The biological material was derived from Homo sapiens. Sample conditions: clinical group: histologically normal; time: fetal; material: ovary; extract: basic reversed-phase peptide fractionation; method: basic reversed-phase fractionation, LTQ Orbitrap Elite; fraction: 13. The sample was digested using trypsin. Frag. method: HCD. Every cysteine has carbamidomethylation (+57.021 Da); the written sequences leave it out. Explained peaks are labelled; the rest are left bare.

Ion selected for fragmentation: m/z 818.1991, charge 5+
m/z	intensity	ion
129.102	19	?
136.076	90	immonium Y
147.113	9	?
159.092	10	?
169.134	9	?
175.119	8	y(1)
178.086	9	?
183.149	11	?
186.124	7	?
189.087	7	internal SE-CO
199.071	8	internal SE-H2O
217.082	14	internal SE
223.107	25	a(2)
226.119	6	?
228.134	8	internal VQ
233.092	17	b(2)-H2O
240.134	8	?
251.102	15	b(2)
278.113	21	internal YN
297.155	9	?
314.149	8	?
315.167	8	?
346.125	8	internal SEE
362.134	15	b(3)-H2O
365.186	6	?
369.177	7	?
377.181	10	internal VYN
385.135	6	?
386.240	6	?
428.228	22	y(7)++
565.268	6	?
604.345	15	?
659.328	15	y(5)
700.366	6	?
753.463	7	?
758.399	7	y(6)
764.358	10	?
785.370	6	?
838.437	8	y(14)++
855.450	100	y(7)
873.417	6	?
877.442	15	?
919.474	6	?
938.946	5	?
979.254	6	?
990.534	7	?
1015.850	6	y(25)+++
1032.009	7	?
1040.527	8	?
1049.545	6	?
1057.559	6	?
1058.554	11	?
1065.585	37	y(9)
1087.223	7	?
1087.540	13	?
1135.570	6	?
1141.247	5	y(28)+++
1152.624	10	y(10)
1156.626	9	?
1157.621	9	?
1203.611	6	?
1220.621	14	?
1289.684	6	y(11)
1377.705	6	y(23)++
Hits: {"YSEEGVYNVQYSFIKEAEHHCLLHSPIPVNCPIR via the M+1 peak": "85%"}
Mods: only the fixed ones
Share of listed intensity explained: 58%
Cleavages seen: 12 of 33
Protein: Palmitoyl-protein thioesterase ABHD10, mitochondrial (ABHD10, Q9NUJ1)
Residues: 209-242
Organism: Homo sapiens
Measured neutral mass: 4085.959 Da (M+1 peak)